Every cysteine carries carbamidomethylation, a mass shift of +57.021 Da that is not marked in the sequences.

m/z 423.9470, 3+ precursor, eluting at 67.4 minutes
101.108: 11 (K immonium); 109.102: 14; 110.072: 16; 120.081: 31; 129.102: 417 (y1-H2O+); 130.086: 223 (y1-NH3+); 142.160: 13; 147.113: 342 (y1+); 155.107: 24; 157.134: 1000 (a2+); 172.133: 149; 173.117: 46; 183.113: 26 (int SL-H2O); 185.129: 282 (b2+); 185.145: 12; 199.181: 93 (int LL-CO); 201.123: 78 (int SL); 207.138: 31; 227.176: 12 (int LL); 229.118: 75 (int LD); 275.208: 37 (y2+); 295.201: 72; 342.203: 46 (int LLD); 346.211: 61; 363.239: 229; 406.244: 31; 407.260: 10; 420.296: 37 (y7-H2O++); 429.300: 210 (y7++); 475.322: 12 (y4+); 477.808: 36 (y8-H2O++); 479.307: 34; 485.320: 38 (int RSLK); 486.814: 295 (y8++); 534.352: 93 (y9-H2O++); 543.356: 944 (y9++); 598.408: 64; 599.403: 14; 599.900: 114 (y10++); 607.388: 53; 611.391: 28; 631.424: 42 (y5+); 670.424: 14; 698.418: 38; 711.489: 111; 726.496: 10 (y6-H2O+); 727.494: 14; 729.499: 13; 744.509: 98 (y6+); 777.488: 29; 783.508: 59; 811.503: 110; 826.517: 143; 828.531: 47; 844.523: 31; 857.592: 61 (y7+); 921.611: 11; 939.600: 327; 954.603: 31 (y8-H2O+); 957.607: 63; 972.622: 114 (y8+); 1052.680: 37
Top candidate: ALLDIIRSLKK
Posterior probability: 0.99
Modifications: none; Calculated mass: 1268.8180 Da; Explained intensity: 71%; Protein match: Acyl-CoA 6-desaturase (FADS2, O95864); Location: 422-432; Observed mass: 1268.819 Da

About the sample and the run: Taxon: Homo sapiens. The sample: strain: U2OS; treatment: hydroxyurea; time: 24 h; extract: His10-SUMO-2 conjugate purification (denaturing). The proteins had been digested by trypsin. Fragmentation used: HCD.